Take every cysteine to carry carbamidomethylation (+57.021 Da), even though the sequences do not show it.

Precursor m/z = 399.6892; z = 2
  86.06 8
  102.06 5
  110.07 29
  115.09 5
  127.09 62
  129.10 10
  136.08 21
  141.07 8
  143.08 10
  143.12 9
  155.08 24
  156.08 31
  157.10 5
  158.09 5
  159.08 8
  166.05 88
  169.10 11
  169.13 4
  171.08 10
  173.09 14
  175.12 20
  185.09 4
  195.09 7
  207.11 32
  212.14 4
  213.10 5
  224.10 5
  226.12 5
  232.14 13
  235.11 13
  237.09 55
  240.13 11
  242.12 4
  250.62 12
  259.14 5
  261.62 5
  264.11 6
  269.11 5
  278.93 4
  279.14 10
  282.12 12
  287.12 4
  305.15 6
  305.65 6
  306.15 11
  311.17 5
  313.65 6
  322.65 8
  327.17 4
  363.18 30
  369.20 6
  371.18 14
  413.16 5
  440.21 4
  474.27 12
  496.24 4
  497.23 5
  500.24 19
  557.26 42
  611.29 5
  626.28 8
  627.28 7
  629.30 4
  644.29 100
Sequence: GPSGHMGR (confidence 99%)
Modified residues: none
Elemental formula: C31H51N13O10S
Share of listed intensity explained: 49%
Backbone bonds with an ion: 7 of 7
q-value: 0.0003
From protein: Collagen alpha-3(V) chain (COL5A3, P25940)
Taxon: Homo sapiens
Ions assigned:
  86.06 8 = unassigned
  102.06 5 = unassigned
  110.07 29 = imm(H)
  115.09 5 = unassigned
  127.09 62 = a2
  129.10 10 = unassigned
  136.08 21 = unassigned
  141.07 8 = unassigned
  143.08 10 = unassigned
  143.12 9 = unassigned
  155.08 24 = b2
  156.08 31 = unassigned
  157.10 5 = internal-PS-CO
  158.09 5 = y1-NH3
  159.08 8 = unassigned
  166.05 88 = unassigned
  169.10 11 = unassigned
  169.13 4 = unassigned
  171.08 10 = unassigned
  173.09 14 = unassigned
  175.12 20 = y1
  185.09 4 = internal-PS
  195.09 7 = internal-GH
  207.11 32 = unassigned
  212.14 4 = unassigned
  213.10 5 = unassigned
  224.10 5 = b3-H2O
  226.12 5 = unassigned
  232.14 13 = y2
  235.11 13 = unassigned
  237.09 55 = unassigned
  240.13 11 = unassigned
  242.12 4 = b3
  250.62 12 = y4^2
  259.14 5 = unassigned
  261.62 5 = unassigned
  264.11 6 = internal-SGH-H2O
  269.11 5 = internal-HM
  278.93 4 = unassigned
  279.14 10 = y5^2
  282.12 12 = internal-SGH
  287.12 4 = unassigned
  305.15 6 = unassigned
  305.65 6 = unassigned
  306.15 11 = unassigned
  311.17 5 = unassigned
  313.65 6 = y6-H2O^2
  322.65 8 = y6^2
  327.17 4 = unassigned
  363.18 30 = y3
  369.20 6 = unassigned
  371.18 14 = y7^2
  413.16 5 = internal-SGHM
  440.21 4 = unassigned
  474.27 12 = unassigned
  496.24 4 = unassigned
  497.23 5 = unassigned
  500.24 19 = y4
  557.26 42 = y5
  611.29 5 = unassigned
  626.28 8 = y6-H2O
  627.28 7 = unassigned
  629.30 4 = unassigned
  644.29 100 = y6

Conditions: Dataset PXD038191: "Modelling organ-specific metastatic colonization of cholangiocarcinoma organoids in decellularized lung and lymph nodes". The sample was sourced from Homo sapiens. Sample conditions: material: decellularized lung tissue. Proteins were subjected to digestion with trypsin. The fragmentation method was HCD, and the measurements were made on Orbitrap Fusion Lumos.